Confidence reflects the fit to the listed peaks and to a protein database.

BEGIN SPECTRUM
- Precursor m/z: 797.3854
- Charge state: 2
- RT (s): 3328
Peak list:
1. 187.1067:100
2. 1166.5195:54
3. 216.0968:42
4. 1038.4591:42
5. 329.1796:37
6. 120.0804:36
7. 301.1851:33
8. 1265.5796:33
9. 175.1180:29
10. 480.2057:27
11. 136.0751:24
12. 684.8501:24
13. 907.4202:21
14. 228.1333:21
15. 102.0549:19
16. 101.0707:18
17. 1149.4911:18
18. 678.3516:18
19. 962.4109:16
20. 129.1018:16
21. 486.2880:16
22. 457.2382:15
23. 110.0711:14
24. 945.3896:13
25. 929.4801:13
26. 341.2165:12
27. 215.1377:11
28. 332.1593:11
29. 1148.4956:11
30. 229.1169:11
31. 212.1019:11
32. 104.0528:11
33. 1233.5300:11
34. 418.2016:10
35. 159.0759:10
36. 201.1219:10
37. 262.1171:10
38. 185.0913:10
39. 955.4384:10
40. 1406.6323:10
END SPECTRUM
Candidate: TGGLVQMNDFIQDR
Assignment confidence: confident, 99%
Chemical formula: C67H108N20O23S
Calculated mass: 1592.7617 Da
Error: -3.4 ppm
Intensity explained: 52%
Bonds covered: 9 of 13
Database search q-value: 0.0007
From protein: Telomere length and silencing protein 1 homolog (LOC116293798, A0A6P8HL62)
Protein positions: 69-82
Neutral mass: 1592.756 Da
Peak identities:
  101.0707 imm(Q)
  104.0528 imm(M)
  120.0804 imm(F)
  159.0759 b2
  175.1180 y1
  216.0968 b3
  228.1333 internal VQ
  301.1851 a4
  329.1796 b4
  341.2165 internal LVQ
  418.2016 y3
  678.3516 y5
  907.4202 y7
  1038.4591 y8
  1149.4911 y9-NH3
  1166.5195 y9
  1265.5796 y10

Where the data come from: The biological source of the sample is Actinia fragacea. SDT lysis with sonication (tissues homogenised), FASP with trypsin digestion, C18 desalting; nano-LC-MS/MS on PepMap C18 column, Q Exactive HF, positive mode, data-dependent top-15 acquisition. Sample details: extract: SDT buffer protein extract, trypsin digest. Proteins were digested with trypsin. MS instrument: Q Exactive HF | fragmentation: HCD.